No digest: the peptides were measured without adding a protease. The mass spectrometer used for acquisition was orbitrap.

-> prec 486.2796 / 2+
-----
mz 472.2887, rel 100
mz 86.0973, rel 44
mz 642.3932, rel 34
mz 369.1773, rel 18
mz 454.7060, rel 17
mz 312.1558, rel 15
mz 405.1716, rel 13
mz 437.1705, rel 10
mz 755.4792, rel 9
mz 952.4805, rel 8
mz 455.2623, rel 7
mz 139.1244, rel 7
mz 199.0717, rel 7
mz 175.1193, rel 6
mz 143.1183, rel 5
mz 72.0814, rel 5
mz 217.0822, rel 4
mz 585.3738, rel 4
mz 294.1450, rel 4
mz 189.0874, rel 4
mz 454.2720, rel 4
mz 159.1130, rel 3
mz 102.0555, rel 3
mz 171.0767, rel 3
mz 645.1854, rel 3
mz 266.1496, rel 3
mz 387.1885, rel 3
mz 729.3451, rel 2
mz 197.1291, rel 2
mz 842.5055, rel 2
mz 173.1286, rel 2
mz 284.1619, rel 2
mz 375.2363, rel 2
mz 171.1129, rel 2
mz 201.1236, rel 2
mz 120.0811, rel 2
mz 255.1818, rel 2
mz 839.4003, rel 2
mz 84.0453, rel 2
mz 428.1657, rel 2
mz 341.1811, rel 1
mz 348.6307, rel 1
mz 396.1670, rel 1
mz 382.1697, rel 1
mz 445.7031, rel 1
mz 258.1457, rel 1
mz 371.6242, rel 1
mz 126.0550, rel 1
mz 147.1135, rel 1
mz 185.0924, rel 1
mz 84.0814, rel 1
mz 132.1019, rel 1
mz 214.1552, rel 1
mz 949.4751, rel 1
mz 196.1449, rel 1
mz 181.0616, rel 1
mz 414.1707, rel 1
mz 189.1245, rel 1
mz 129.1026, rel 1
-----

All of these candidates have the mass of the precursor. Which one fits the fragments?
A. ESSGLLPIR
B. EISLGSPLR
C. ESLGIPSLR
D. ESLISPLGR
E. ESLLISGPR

ESLGIPSLR, candidate C. b and y ions matched: 4 for A, 4 for B, 9 for C, 5 for D and 5 for E.

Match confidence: 99%
Fragment annotation: immonium E-H2O = 84.05, immonium L/I = 86.10, a1 = 102.06, LG-CO internal = 143.12, LG internal = 171.11, SL-CO internal = 173.13, y1 = 175.12, PS internal = 185.09, a2 = 189.09, b2-H2O = 199.07, SL internal = 201.12, b2 = 217.08, SLG internal = 258.15, b3-H2O = 312.16, b4-H2O = 369.18, y3 = 375.24, b4 = 387.19, y4-NH3 = 455.26, y4 = 472.29, y5 = 585.37, y6 = 642.39, y7 = 755.48, y8 = 842.51